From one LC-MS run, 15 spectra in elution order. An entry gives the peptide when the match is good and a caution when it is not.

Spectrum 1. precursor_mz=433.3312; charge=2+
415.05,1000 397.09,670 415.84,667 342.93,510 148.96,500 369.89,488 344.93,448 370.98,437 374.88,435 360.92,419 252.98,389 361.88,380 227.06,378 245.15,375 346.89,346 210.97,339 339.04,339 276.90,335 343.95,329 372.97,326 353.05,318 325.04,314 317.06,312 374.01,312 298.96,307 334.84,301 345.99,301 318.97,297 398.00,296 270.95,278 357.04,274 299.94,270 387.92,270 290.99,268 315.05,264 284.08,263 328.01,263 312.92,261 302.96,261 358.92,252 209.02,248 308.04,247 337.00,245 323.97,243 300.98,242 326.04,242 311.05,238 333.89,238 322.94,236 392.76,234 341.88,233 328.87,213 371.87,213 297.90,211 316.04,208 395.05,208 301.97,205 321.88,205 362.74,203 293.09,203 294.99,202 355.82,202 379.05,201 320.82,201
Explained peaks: none made
ID: no reliable match

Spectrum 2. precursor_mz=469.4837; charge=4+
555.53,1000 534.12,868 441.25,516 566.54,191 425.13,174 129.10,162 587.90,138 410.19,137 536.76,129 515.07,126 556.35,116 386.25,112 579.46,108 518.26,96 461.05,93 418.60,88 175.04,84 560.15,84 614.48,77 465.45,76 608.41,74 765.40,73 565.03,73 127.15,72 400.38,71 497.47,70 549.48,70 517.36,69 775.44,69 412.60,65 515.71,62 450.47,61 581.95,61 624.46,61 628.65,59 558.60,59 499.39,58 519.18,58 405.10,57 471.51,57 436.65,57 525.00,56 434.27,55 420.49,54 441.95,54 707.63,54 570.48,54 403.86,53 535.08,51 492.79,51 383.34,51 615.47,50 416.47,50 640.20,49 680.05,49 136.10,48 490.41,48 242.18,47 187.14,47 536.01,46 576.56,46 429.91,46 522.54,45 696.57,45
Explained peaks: y1 +R at 175.04, y4 +GGP at 386.25, y9 at 765.40, y10++ +R at 461.05, y12++ +GG at 518.26, y16++ at 775.44, y19+++ +PGG at 587.90, y18+++ or b12++ at 555.53
ID: GGPGGNRPM(ox)GGRPAGGPGGPR
Match probability: 55%

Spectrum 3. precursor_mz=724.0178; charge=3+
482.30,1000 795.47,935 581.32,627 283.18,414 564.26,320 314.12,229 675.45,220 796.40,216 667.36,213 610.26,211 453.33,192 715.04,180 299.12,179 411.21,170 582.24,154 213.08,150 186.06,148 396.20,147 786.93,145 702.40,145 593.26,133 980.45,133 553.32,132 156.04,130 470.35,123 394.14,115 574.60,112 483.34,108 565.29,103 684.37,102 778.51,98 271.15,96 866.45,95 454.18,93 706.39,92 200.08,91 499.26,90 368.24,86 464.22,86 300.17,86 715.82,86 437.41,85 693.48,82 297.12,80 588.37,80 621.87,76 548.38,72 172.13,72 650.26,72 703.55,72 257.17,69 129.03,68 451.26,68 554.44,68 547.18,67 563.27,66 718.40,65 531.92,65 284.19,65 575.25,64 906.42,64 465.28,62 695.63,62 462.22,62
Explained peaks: none made
ID: unidentified

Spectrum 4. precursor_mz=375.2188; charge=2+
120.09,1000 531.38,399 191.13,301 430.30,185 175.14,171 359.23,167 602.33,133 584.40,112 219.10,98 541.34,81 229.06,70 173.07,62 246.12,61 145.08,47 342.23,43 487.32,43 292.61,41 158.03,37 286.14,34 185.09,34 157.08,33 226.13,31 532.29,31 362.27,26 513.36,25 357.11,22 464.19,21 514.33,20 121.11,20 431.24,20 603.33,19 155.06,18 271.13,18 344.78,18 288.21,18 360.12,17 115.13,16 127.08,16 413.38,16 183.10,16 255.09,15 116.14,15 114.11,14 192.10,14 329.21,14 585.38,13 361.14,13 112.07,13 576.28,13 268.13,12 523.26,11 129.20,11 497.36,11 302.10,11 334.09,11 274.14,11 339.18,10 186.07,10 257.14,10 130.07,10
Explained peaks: y1 +R at 175.14, y3 +AL at 359.23, y4 +A at 430.30, y5 +T at 531.38, y6 +A at 602.33, b2 +FA at 219.10, y1-H2O at 157.08, y1-NH3 at 158.03, y3-NH3 at 342.23, y5-H2O at 513.36, y6-H2O at 584.40, a2 at 191.13, y3 isotope at 360.12, y4 isotope at 431.24, y5 isotope at 532.29, y6 isotope at 603.33
ID: FATAALR
Match probability: 95%

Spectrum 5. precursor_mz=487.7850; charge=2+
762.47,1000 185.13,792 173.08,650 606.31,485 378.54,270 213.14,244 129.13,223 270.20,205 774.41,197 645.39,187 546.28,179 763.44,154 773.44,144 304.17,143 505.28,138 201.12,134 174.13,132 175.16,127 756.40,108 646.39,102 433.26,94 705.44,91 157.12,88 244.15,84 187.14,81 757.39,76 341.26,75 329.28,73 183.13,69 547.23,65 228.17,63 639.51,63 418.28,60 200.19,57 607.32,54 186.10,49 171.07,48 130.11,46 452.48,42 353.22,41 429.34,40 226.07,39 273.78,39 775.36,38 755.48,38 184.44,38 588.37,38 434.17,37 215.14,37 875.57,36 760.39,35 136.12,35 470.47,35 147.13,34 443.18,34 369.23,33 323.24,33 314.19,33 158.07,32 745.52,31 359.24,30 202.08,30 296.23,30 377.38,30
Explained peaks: y1 +R at 175.16, y4 +SVG at 418.28, y5 +S at 505.28, y6 +T at 606.31, y7 +V at 705.44, y7++ at 353.22, y8 +G at 762.47, y9 +I at 875.57, b2 +VI at 213.14, b3 +G at 270.20, b4 +V at 369.23, y1-H2O at 157.12, y2-NH3 at 215.14, y3-NH3 at 314.19, y5-H2O++ at 244.15, y6-H2O at 588.37, a2 at 185.13, a4 at 341.26, y6 isotope at 607.32, y8 isotope at 763.44
ID: VIGVTSSVGR
Match probability: 99%

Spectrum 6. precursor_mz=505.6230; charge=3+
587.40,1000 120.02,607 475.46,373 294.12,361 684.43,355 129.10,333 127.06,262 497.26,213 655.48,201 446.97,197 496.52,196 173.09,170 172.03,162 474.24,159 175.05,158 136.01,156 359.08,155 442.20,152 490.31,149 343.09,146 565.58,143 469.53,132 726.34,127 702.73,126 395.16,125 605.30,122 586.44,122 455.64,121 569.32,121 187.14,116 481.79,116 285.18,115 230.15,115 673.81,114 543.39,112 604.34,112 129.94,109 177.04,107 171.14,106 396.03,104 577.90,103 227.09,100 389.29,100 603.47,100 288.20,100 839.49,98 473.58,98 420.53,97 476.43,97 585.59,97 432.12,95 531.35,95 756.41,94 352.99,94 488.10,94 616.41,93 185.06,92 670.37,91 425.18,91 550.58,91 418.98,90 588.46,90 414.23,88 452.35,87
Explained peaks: none made
ID: no reliable match

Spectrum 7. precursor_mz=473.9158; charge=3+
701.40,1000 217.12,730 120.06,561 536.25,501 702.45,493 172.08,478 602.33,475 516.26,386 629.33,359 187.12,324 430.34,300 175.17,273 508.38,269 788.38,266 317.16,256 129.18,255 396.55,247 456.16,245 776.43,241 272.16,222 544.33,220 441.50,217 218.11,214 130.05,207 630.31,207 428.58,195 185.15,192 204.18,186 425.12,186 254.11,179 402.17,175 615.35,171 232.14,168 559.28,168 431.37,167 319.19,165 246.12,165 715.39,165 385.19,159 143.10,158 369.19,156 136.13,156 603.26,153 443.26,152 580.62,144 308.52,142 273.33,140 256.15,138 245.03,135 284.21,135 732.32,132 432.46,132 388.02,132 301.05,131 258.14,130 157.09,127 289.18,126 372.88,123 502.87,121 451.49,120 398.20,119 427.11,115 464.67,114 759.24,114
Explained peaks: none made
ID: unidentified

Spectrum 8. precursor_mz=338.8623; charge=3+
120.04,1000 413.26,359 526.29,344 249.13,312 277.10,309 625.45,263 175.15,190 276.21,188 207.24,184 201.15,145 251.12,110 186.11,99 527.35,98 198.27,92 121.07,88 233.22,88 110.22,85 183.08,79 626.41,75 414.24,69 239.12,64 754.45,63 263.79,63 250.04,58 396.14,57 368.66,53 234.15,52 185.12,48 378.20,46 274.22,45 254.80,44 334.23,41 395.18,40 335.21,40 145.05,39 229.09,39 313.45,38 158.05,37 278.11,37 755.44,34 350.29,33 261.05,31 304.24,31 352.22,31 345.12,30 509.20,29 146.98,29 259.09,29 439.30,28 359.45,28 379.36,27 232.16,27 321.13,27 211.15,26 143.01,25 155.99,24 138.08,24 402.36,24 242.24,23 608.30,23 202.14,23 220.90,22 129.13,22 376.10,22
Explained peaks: y1 +R at 175.15, y2 +T at 276.21, y3 +H at 413.26, y3++ at 207.24, y4 +L at 526.29, y4++ at 263.79, y5 +V at 625.45, y6 +E at 754.45, a2 at 233.22, H immonium at 110.22, F immonium at 120.04, y3 isotope at 414.24, y4 isotope at 527.35, y5 isotope at 626.41, y6 isotope at 755.44
ID: LFEVLHTR
Match probability: 90%

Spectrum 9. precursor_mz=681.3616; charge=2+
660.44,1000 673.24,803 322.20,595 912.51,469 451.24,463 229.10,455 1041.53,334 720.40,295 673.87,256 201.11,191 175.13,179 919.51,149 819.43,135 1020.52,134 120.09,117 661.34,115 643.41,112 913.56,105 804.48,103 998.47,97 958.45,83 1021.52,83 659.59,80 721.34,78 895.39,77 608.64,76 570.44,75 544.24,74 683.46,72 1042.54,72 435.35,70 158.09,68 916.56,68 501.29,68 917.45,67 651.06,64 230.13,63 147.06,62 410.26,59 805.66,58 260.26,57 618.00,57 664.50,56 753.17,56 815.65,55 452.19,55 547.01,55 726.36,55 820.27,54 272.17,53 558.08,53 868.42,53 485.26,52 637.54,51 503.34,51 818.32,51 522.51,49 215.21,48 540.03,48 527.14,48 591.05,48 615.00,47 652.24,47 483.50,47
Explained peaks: y1 +K at 147.06, y2 +L at 260.26, y8 at 804.48, y9 +D at 919.51, y10 +T at 1020.52, b2 +VE at 229.10, y9-H2O++ at 451.24, a2 at 201.11, prec-NH3++ at 673.24, y8 isotope at 805.66, y10 isotope at 1021.52
ID: VEITDGGDTTLLK
Match probability: 80%

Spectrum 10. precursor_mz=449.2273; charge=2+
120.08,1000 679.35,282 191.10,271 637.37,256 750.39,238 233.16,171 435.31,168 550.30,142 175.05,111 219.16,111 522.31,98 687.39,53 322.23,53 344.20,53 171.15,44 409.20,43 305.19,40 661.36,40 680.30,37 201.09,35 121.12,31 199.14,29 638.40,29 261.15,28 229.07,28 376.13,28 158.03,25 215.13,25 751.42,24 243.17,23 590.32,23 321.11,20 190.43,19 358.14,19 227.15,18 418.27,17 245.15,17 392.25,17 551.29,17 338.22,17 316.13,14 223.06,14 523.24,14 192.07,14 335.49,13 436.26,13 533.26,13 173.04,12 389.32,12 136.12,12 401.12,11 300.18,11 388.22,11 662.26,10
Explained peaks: y1 +R at 175.05, y2 +F at 322.23, y3 +L at 435.31, y4 +D at 550.30, y5 +E at 679.35, y6 +A at 750.39, b2 +FA at 219.16, y1-NH3 at 158.03, y2-NH3 at 305.19, y5-H2O at 661.36, b2-H2O at 201.09, a2 at 191.10, y3 isotope at 436.26, y4 isotope at 551.29, y5-H2O isotope at 662.26, y5 isotope at 680.30, y6 isotope at 751.42
ID: FAEDLFR
Match probability: 95%

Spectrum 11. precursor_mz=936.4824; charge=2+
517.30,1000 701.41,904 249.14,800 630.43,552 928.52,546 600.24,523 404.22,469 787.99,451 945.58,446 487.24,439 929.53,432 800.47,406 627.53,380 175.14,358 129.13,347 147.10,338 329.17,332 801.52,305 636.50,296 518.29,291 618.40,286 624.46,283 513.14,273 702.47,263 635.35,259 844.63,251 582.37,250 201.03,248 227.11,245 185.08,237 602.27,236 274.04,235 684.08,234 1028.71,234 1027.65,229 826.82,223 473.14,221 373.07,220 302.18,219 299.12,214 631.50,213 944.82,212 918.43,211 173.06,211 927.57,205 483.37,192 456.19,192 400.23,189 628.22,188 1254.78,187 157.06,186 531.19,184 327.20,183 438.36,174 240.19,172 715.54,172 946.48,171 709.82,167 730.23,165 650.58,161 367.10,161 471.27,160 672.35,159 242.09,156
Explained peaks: y1 +R at 175.14, y3 +TQ at 404.22, y4 +L at 517.30, y5 +I at 630.43, y6 +A at 701.41, y7 +V at 800.47, y8 +Q at 928.52, y9 +V at 1027.65, y11++ +PE at 627.53, b2 +AE at 201.03, b4 +GD at 373.07, b6 +TG at 531.19, y1-H2O at 157.06, b5-H2O at 456.19, b6-H2O at 513.14, b7-H2O at 600.24, a2 at 173.06, y11-H2O++ or b7 at 618.40, y4 isotope at 518.29, y5 isotope at 631.50, y6 isotope at 702.47
ID: AEGDTGSPEVQVAILTQR picked at isotope +1
Match probability: 90%

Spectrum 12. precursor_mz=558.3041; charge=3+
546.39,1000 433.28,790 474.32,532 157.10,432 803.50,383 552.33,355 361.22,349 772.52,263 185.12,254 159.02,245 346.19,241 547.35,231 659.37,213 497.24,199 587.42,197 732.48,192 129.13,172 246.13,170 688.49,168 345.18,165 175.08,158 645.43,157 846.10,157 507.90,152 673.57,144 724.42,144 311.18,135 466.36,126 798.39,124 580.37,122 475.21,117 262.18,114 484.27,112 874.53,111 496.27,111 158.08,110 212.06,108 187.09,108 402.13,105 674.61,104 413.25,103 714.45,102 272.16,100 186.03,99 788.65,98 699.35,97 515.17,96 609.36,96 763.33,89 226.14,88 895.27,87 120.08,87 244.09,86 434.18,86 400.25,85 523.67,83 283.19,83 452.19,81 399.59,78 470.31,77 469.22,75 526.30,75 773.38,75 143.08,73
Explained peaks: none made
ID: no reliable match

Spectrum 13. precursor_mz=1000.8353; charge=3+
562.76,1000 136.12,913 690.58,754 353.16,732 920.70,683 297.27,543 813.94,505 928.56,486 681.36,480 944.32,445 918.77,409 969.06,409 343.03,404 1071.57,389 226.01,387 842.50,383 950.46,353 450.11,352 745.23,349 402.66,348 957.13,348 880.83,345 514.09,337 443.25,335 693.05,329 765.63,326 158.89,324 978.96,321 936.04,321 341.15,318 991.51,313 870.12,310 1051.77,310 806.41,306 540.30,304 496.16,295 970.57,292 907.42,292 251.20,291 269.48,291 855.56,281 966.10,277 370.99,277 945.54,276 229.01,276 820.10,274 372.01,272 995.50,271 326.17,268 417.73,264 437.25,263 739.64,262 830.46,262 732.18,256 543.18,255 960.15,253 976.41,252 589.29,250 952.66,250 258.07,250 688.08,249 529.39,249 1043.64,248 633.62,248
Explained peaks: none made
ID: not identified

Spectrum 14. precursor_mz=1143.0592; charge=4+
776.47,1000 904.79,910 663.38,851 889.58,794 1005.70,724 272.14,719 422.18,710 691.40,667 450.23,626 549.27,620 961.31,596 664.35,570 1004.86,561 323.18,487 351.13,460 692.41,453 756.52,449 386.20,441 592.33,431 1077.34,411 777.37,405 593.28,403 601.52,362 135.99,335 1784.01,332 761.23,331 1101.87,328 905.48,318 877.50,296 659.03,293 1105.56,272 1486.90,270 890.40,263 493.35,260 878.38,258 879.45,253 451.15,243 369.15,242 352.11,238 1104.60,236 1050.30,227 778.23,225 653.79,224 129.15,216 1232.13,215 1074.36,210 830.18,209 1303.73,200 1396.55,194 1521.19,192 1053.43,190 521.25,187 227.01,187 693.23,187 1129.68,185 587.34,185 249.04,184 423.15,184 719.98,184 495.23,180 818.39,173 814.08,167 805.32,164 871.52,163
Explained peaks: none made
ID: no confident match

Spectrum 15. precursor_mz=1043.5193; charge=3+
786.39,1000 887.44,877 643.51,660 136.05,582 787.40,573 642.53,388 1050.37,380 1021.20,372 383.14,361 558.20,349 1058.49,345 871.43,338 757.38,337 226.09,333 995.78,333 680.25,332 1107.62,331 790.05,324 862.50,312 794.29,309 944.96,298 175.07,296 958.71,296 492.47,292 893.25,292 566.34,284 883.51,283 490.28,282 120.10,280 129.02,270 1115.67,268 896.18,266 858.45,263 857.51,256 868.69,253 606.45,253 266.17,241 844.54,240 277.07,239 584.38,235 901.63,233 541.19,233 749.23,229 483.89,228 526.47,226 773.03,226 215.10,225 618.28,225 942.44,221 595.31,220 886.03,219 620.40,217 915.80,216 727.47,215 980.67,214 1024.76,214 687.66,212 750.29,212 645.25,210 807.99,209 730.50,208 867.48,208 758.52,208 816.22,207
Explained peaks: y1 +R at 175.07, y4 +SID at 490.28, y5 +Q at 618.28, y7 +PA at 786.39, y8 +T at 887.44, y9 +Y at 1050.37, y10 +G at 1107.62, b7 at 730.50, b8 +N at 844.54, b10 +DV at 1058.49, b11 +G at 1115.67, b16++ at 757.38, b17++ +T at 807.99, b9-NH3 at 942.44, b6 or b13++ at 643.51, F immonium at 120.10, Y immonium at 136.05, y7 isotope at 787.40
ID: VPVISFSNDVGVAGNGTYLMGYTPAQSIDR
Match probability: 90%

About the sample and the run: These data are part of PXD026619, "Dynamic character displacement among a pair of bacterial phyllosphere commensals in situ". The study's record names Rhizobium sp. Leaf68 and Sphingomonas sp. Leaf257. Two leaf commensal bacteria, Sphingomonas Leaf257 and Rhizobium Leaf68, were recovered from Arabidopsis phyllosphere after mono- or co-colonization and their proteomes compared. Growth on agar served as a reference to in planta conditions. The aim was to test whether co-occurrence shifts proteome allocation. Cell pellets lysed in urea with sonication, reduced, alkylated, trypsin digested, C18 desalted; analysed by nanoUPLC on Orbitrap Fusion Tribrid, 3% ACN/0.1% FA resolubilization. The digesting enzyme was trypsin. Spectra were acquired by HCD fragmentation; the instrument was Orbitrap Fusion. Fragment tolerance: 0.5 m/z.